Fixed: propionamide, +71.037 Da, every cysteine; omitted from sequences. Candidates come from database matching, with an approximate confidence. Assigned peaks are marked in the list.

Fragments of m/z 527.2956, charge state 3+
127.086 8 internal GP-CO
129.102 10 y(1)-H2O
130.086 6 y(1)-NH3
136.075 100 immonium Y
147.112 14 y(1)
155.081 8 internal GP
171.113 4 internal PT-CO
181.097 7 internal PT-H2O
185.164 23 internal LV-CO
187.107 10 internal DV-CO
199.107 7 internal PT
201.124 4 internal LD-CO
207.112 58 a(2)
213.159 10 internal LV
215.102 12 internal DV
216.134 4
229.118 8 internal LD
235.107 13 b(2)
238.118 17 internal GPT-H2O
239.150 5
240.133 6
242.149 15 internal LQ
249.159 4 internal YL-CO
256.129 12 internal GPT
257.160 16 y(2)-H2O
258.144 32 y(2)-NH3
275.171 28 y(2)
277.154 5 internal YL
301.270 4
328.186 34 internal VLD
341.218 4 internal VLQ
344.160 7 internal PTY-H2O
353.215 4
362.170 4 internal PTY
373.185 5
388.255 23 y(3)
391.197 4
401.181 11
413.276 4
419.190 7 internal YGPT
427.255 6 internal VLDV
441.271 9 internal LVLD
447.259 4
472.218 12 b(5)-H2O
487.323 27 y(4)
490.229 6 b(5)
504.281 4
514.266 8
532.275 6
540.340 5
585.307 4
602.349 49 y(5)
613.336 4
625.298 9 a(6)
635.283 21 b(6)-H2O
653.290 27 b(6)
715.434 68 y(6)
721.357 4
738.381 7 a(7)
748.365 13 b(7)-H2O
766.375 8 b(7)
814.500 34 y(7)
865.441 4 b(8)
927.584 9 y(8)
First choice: AYGPTYLVLDVLQK
How sure: 99%
Mods: none | Chemical formula: C75H118N16O21 | Theoretical neutral mass: 1578.8657 Da | Cleavages seen: 10 of 13 | Precursor neutral mass: 1578.865 Da

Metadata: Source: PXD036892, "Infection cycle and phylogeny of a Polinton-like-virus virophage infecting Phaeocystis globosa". Sample details: method: Q Exactive HF. The digestion used trypsin. These are HCD spectra.